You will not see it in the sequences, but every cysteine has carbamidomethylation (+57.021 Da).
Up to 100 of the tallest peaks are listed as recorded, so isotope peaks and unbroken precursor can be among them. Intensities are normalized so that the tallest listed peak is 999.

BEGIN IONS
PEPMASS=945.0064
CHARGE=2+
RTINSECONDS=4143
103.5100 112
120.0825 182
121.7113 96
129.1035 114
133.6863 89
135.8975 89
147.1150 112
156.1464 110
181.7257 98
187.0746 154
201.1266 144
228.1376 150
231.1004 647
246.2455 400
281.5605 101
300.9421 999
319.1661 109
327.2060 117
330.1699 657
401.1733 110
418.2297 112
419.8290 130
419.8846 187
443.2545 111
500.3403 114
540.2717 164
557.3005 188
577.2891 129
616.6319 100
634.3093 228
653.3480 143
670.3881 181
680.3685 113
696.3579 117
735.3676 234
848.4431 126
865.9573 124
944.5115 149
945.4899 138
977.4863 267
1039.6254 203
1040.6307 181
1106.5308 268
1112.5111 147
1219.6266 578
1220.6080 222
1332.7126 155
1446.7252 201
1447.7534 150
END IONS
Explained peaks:
mz,ion
147.12,y1 +K
577.29,y5
634.31,y6 +G
735.37,y7 +T
848.44,y8 +L
977.49,y9 +E
1106.53,y10 +E
1219.63,y11 +L
1332.71,y12 +I
1446.73,y13 +N
231.10,b2 +TE
330.17,b3 +V
443.25,b4 +L
557.30,b5 +N
670.39,b6 +I
129.10,y1-H2O
540.27,b5-NH3
653.35,b6-NH3
228.14,internal LN
327.21,internal VLN
ID: TEVLNILEELTGSDEVK
Chance of being right: 99%
Modified residues: none; Elemental formula: C81H137N19O32; Calculated mass: 1887.9677 Da; Precursor mass error: +16.2 ppm; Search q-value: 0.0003; Protein: D-alanyl carrier protein (dltC, A0A1D2LEP9)

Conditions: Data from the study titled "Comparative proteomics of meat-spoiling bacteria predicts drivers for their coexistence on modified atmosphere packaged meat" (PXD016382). The sample: material: bacterial cells; medium: meat simulation medium; time: exponential growth phase. Protease: trypsin. Spectra from Q Exactive HF-X, fragmentation method HCD.